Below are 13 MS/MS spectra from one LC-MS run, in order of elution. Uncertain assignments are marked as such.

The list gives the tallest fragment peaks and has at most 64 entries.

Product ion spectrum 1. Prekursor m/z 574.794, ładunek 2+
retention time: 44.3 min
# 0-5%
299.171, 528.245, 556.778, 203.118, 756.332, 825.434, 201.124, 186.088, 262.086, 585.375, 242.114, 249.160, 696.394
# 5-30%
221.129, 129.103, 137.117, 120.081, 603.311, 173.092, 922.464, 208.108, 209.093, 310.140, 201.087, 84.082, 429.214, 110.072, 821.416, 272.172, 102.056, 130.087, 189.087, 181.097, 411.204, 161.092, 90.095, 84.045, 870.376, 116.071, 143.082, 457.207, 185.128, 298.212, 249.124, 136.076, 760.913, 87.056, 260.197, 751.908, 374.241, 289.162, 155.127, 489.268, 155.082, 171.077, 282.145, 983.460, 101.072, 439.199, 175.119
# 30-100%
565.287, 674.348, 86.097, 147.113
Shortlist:
1. QPTFANDNIK picked at isotope +1 - 99%
Molecular formula: C50H78N14O17
Bond coverage: 8 of 9
Taxon: Drosophila melanogaster
Ions assigned:
147.113 → y1+
260.197 → y2+
374.241 → y3+
489.268 → y4+
603.311 → y5+
674.348 → y6+
821.416 → y7+
922.464 → y8+
129.103 → y1-H2O+
130.087 → y1-NH3+
208.108 → b2-H2O+
209.093 → b2-NH3+
310.140 → b3-NH3+
457.207 → b4-NH3+
528.245 → b5-NH3+
756.332 → b7-H2O+
870.376 → b8-H2O+
983.460 → b9-H2O+
101.072 → a1+
299.171 → a3+
565.287 → parent-H2O++
186.088 → AN internal
221.129 → TF-CO internal
249.124 → TF internal
84.045 → imm(Q-NH3)
84.082 → imm(K-NH3)
86.097 → imm(L/I)
87.056 → imm(N)
120.081 → imm(F)

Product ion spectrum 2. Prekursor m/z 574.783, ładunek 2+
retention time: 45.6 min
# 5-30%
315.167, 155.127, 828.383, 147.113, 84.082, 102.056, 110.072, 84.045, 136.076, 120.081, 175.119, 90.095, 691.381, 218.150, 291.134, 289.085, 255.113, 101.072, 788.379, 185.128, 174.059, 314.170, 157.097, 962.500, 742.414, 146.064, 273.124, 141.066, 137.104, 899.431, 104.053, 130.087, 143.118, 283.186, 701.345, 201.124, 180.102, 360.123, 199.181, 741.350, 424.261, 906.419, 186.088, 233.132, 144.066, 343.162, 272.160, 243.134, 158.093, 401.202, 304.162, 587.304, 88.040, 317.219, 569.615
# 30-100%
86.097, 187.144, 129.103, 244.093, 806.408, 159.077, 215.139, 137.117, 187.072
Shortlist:
1. N(+0.98)AGVDGAM(+15.99)VVAK - 90%
Molecular formula: C47H81N13O18S
Bond coverage: 7 of 11
Ions assigned:
147.113 → y1+
218.150 → y2+
317.219 → y3+
691.381 → y7+
806.408 → y8+
962.500 → y10+
187.072 → b2+
244.093 → b3+
343.162 → b4+
129.103 → y1-H2O+
130.087 → y1-NH3+
201.124 → y2-NH3+
742.414 → y8-CH4SO+
88.040 → a1+
159.077 → a2+
315.167 → a4+
84.082 → imm(K-NH3)
104.053 → imm(M)

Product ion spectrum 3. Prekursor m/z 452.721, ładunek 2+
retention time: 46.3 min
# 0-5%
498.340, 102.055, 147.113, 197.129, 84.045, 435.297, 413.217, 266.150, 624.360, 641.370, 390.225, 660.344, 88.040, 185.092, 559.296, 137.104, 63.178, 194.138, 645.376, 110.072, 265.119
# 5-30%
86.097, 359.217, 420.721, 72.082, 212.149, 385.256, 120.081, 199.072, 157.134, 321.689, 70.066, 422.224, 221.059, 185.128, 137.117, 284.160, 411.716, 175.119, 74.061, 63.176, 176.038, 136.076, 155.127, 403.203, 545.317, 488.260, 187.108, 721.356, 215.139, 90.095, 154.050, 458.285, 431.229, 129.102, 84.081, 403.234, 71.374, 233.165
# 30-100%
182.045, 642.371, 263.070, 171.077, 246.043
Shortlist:
1. DM(+15.99)PSVFGK(+8.01) - 99%
Molecular formula: C33[13C]6H61N7[15N]2O13S
Bond coverage: 6 of 7
Taxon: Drosophila melanogaster
Ions assigned:
155.127 → y1+
212.149 → y2+
359.217 → y3+
458.285 → y4+
545.317 → y5+
642.371 → y6+
321.689 → y6++
263.070 → b2+
137.117 → y1-H2O+
194.138 → y2-H2O+
624.360 → y6-H2O+
199.072 → b2-CH4SO+
88.040 → a1+
420.721 → parent-CH4SO++
266.150 → PSV-H2O internal
284.160 → PSV internal
431.229 → PSVF internal
70.066 → imm(P)
72.082 → imm(V)
120.081 → imm(F)

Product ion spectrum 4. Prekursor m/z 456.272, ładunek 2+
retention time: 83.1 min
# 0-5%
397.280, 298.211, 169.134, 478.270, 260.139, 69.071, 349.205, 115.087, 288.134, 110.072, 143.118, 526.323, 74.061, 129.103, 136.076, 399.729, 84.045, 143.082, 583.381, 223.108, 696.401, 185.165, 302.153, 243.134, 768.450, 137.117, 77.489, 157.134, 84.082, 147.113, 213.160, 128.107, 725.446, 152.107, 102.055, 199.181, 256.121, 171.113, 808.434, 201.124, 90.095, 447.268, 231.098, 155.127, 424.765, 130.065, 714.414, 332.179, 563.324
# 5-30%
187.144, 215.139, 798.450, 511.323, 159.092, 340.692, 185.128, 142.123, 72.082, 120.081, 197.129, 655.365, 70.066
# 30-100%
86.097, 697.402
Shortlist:
1. ITWNVIR(+10.01) - 99%
Molecular formula: C36[13C]6H68N8[15N]4O10
Bond coverage: 6 of 6
Taxon: Drosophila melanogaster
Ions assigned:
185.128 → y1+
298.211 → y2+
397.280 → y3+
511.323 → y4+
697.402 → y5+
349.205 → y5++
798.450 → y6+
399.729 → y6++
215.139 → b2+
340.692 → y5-NH3++
197.129 → b2-H2O+
187.144 → a2+
447.268 → parent-H2O++
185.165 → VI-CO internal
213.160 → VI internal
260.139 → TW-CO internal
288.134 → TW internal
72.082 → imm(V)
74.061 → imm(T)
86.097 → imm(L/I)
159.092 → imm(W)

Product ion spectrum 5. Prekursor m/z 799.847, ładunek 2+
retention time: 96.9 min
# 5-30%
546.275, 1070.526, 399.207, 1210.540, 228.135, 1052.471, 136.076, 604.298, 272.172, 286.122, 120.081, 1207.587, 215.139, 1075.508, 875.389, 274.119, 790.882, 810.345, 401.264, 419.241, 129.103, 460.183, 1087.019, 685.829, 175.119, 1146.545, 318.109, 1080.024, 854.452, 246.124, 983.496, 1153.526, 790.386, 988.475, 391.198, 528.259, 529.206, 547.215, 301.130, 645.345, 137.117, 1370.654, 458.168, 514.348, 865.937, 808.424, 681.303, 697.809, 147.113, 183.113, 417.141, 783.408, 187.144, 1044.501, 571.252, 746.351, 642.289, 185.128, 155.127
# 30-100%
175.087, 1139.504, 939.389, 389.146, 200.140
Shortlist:
1. ADW(+15.99)ASIEEM(+15.99)DFPR - 70%
2. none of these - 30%
Ions assigned:
175.119 → y1+
272.172 → y2+
419.241 → y3+
681.303 → y5+
810.345 → y6+
939.389 → y7+
1052.471 → y8+
1139.504 → y9+
1210.540 → y10+
389.146 → b3+
460.183 → b4+
547.215 → b5+
746.351 → y6-CH4SO+
875.389 → y7-CH4SO+
988.475 → y8-CH4SO+
1075.508 → y9-CH4SO+
1146.545 → y10-CH4SO+
697.809 → y11-H2O++
529.206 → b5-H2O+
642.289 → b6-H2O+
120.081 → imm(F)

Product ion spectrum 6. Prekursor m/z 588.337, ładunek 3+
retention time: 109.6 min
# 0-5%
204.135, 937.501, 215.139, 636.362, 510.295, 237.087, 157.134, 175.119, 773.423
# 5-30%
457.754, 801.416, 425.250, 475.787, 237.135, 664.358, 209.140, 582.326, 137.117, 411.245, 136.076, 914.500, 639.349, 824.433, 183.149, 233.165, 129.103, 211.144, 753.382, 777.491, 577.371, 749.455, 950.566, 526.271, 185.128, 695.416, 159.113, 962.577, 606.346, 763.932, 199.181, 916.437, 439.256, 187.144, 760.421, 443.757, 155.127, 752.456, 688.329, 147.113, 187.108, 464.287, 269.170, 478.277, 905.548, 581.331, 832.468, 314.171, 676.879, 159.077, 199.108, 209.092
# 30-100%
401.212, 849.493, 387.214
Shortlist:
1. HVLQWHIPIIDAANK(+8.01) - 99%
Molecular formula: C76[13C]6H127N21[15N]2O20
Bond coverage: 9 of 14
Ions assigned:
155.127 → y1+
269.170 → y2+
411.245 → y4+
526.271 → y5+
849.493 → y8+
425.250 → y8++
962.577 → y9+
763.932 → y13++
237.135 → b2+
478.277 → b4+
664.358 → b5+
801.416 → b6+
401.212 → b6++
914.500 → b7+
457.754 → b7++
676.879 → b11++
137.117 → y1-H2O+
832.468 → y8-NH3+
209.140 → a2+
636.362 → a5+
773.423 → a6+
582.326 → parent-H2O+++
183.149 → IP-CO internal
211.144 → IP internal
439.256 → PIID internal
510.295 → PIIDA internal
581.331 → PIIDAA internal

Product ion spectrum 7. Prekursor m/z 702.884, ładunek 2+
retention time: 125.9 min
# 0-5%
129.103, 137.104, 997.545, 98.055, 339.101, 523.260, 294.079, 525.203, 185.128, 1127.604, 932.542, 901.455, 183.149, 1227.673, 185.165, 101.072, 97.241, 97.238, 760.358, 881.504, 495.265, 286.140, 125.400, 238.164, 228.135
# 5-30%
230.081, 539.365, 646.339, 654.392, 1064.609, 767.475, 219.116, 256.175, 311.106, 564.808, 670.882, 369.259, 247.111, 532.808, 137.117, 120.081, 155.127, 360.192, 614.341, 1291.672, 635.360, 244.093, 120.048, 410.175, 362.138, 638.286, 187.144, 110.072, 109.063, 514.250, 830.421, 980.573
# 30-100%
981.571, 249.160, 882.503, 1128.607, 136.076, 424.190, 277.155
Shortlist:
1. IYM(+15.99)VDIDGLLTK(+8.01) - 99%
Molecular formula: C57[13C]6H105N11[15N]2O20S
Bond coverage: 10 of 11
Taxon: Drosophila melanogaster
Ions assigned:
155.127 → y1+
256.175 → y2+
369.259 → y3+
539.365 → y5+
654.392 → y6+
767.475 → y7+
882.503 → y8+
981.571 → y9+
1128.607 → y10+
564.808 → y10++
1291.672 → y11+
646.339 → y11++
277.155 → b2+
424.190 → b3+
523.260 → b4+
638.286 → b5+
137.117 → y1-H2O+
238.164 → y2-H2O+
1064.609 → y10-CH4SO+
532.808 → y10-CH4SO++
1227.673 → y11-CH4SO+
614.341 → y11-CH4SO++
360.192 → b3-CH4SO+
249.160 → a2+
495.265 → a4+
670.882 → parent-CH4SO++
219.116 → M(+15.99)V-CO internal
247.111 → M(+15.99)V internal
286.140 → IDG internal
311.106 → YM(+15.99) internal
362.138 → M(+15.99)VD internal
410.175 → YM(+15.99)V internal
525.203 → YM(+15.99)VD internal
136.076 → imm(Y)

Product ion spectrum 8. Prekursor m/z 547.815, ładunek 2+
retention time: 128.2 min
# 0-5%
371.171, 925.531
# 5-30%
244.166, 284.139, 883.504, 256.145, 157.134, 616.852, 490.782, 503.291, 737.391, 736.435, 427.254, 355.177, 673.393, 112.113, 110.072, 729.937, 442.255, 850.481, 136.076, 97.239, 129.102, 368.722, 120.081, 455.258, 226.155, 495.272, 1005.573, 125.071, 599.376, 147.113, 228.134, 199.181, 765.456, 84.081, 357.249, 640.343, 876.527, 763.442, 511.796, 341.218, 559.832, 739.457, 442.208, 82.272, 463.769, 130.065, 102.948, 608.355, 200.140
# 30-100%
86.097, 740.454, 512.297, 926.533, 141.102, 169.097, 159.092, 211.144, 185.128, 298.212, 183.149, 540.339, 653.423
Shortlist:
1. APWSLLELR(+10.01) - 99%
Molecular formula: C45[13C]6H81N9[15N]4O13
Bond coverage: 8 of 8
Taxon: Drosophila melanogaster
Ions assigned:
185.128 → y1+
298.212 → y2+
427.254 → y3+
540.339 → y4+
653.423 → y5+
740.454 → y6+
926.533 → y7+
463.769 → y7++
512.297 → y8++
169.097 → b2+
355.177 → b3+
442.208 → b4+
455.258 → y7-NH3++
1005.573 → y8-H2O+
503.291 → y8-H2O++
141.102 → a2+
256.145 → PW-CO internal
284.139 → PW internal
371.171 → PWS internal
86.097 → imm(L/I)
159.092 → imm(W)

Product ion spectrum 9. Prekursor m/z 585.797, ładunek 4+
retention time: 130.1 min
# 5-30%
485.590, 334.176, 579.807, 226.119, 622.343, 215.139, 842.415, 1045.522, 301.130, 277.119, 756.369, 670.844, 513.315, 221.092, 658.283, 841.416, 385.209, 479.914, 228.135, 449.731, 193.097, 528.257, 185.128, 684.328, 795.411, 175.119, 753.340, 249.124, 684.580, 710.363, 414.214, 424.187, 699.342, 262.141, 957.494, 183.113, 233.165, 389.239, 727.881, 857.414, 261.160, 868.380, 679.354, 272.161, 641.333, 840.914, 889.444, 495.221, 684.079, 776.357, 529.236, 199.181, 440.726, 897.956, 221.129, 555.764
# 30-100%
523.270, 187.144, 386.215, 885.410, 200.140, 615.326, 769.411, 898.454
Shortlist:
1. NIYHIDEPQALFEFVHPNR picked at isotope +1 - 99%
Molecular formula: C108H155N29O30
Bond coverage: 14 of 18
Ions assigned:
175.119 → y1+
386.215 → y3+
523.270 → y4+
262.141 → y4++
622.343 → y5+
769.411 → y6+
385.209 → y6++
898.454 → y7+
449.731 → y7++
1045.522 → y8+
579.807 → y9++
615.326 → y10++
679.354 → y11++
727.881 → y12++
485.590 → y12+++
228.135 → b2+
528.257 → b4+
756.369 → b6+
885.410 → b7+
555.764 → b9++
440.726 → y7-H2O++
670.844 → y11-NH3++
840.914 → y14-H2O++
868.380 → b7-NH3+
200.140 → a2+
857.414 → a7+
185.128 → AL internal
226.119 → PQ internal
233.165 → LF-CO internal
249.124 → FE-CO internal
261.160 → LF internal
277.119 → FE internal
301.130 → YH internal
414.214 → IYH internal
424.187 → FEF internal
495.221 → HIDE internal
841.416 → y14-H2O++ 13C

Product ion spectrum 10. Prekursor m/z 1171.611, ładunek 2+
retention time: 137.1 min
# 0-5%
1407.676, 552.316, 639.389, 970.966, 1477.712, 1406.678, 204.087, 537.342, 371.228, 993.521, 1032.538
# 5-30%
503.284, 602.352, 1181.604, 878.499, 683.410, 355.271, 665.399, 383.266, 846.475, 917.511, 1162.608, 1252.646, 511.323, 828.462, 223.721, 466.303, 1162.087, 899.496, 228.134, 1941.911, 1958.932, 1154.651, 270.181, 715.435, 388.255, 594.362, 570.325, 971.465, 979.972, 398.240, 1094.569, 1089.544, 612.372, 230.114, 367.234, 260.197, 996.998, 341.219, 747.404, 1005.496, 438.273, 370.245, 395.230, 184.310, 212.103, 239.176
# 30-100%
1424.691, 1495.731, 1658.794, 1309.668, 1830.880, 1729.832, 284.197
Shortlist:
1. LGLVQTAYAN(+0.98)GASTDYIVDQLK picked at isotope +1 - 90%
Molecular formula: C104H165N25O36
Bond coverage: 18 of 21
Taxon: Drosophila melanogaster
Ions assigned:
260.197 → y2+
388.255 → y3+
503.284 → y4+
602.352 → y5+
715.435 → y6+
878.499 → y7+
993.521 → y8+
1094.569 → y9+
1181.604 → y10+
1252.646 → y11+
1309.668 → y12+
1424.691 → y13+
1495.731 → y14+
1658.794 → y15+
1729.832 → y16+
1830.880 → y17+
1958.932 → y18+
979.972 → y18++
284.197 → b3+
383.266 → b4+
511.323 → b5+
612.372 → b6+
683.410 → b7+
846.475 → b8+
917.511 → b9+
1032.538 → b10+
370.245 → y3-H2O+
371.228 → y3-NH3+
1406.678 → y13-H2O+
1407.676 → y13-NH3+
1477.712 → y14-H2O+
1941.911 → y18-NH3+
970.966 → y18-H2O++
971.465 → y18-NH3++
594.362 → b6-H2O+
665.399 → b7-H2O+
828.462 → b8-H2O+
899.496 → b9-H2O+
355.271 → a4+
1162.087 → parent-H2O++
212.103 → QT-H2O internal
228.134 → VQ internal
230.114 → QT internal
270.181 → GLV internal
341.219 → LVQ internal
398.240 → GLVQ internal

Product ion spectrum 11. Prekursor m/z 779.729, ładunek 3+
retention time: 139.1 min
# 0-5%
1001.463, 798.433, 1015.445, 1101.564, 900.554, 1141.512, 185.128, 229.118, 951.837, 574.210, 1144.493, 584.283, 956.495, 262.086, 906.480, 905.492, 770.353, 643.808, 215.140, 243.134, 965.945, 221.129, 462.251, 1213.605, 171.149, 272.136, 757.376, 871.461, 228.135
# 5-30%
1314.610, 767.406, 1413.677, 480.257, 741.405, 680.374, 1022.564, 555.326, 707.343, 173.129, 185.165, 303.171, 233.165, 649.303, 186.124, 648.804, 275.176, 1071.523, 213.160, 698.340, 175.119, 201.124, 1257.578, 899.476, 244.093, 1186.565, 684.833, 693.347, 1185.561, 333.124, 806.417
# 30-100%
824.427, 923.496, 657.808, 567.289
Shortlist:
1. DRLGLWGTGDNEVVGSLSGFTR picked at isotope +1 - 99%
Molecular formula: C101H158N30O34
Bond coverage: 16 of 21
Ions assigned:
175.119 → y1+
480.257 → y4+
567.289 → y5+
680.374 → y6+
767.406 → y7+
824.427 → y8+
923.496 → y9+
462.251 → y9++
1022.564 → y10+
272.136 → b2+
555.326 → b5+
741.405 → b6+
798.433 → b7+
899.476 → b8+
956.495 → b9+
1071.523 → b10+
1185.561 → b11+
1314.610 → b12+
657.808 → b12++
1413.677 → b13+
707.343 → b13++
806.417 → y8-H2O+
905.492 → y9-H2O+
584.283 → b11-H2O++
648.804 → b12-H2O++
698.340 → b13-H2O++
173.129 → SL-CO internal
201.124 → SL internal
229.118 → EV internal
244.093 → NE internal
649.303 → b12-H2O++ 13C
1186.565 → b11+ 13C

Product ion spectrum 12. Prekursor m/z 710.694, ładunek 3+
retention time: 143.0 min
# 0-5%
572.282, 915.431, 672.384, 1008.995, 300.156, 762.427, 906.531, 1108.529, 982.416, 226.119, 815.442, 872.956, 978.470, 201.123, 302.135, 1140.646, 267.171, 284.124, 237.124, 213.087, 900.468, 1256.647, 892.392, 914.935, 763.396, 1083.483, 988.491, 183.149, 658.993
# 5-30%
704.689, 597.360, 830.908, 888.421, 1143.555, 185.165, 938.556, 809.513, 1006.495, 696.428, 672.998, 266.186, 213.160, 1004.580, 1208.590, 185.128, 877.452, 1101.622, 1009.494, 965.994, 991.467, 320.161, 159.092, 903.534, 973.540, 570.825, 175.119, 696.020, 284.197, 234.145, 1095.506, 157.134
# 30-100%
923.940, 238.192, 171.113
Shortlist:
1. (+42.01)-IKADFEQLHEDLQQAFR - 70%
2. IK(+42.01)ADFEQLHEDLQQAFR - 15%
3. none of these - 15%
Same sequence; the site is what is uncertain.
Taxon: Drosophila melanogaster
Ions assigned for the leading candidate:
175.119 → y1+
762.427 → y6+
877.452 → y7+
1006.495 → y8+
1143.555 → y9+
572.282 → y9++
1256.647 → y10+
830.908 → y13++
888.421 → y14++
923.940 → y15++
658.993 → y16+++
284.197 → b2+
978.470 → b16++
988.491 → y8-H2O+
914.935 → y15-H2O++
915.431 → y15-NH3++
266.186 → b2-H2O+
267.171 → b2-NH3+
704.689 → parent-H2O+++

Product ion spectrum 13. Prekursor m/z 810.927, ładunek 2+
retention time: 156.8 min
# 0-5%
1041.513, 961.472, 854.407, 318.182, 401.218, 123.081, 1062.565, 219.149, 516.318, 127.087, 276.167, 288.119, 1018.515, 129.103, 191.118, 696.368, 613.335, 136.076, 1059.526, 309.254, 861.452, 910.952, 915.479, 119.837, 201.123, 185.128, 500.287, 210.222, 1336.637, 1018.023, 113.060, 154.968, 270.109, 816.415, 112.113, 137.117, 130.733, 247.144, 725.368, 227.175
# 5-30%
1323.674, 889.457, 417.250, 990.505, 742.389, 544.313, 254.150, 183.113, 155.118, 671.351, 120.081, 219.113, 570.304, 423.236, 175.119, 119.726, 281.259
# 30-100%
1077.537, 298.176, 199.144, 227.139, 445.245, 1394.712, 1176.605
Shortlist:
1. (+26.02)-TVAFVSTFATFFTR - 85%
2. none of these - 15%
Bond coverage: 12 of 13
Taxon: Drosophila melanogaster
Ions assigned:
175.119 → y1+
276.167 → y2+
423.236 → y3+
570.304 → y4+
671.351 → y5+
742.389 → y6+
889.457 → y7+
990.505 → y8+
1077.537 → y9+
1176.605 → y10+
1323.674 → y11+
1394.712 → y12+
227.139 → b2+
298.176 → b3+
445.245 → b4+
544.313 → b5+
725.368 → y6-NH3+
1059.526 → y9-H2O+
613.335 → b6-H2O+
861.452 → b8-H2O+
199.144 → a2+
417.250 → a4+
516.318 → a5+
191.118 → AF-CO internal
219.113 → AF internal
219.149 → FV-CO internal
247.144 → FV internal
318.182 → VAF internal
120.081 → imm(F)

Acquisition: The sample material stems from Drosophila melanogaster. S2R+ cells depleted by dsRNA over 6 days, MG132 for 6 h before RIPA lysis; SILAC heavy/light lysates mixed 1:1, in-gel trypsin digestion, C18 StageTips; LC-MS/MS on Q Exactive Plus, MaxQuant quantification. Conditions of this sample: strain: S2R+; material: cells; silac mix: Hakai knockdown (heavy) vs lacZ control knockdown (light), forward. The peptides come from proteins digested with trypsin. The measurements used Q Exactive Plus as the mass spectrometer and HCD for fragmentation.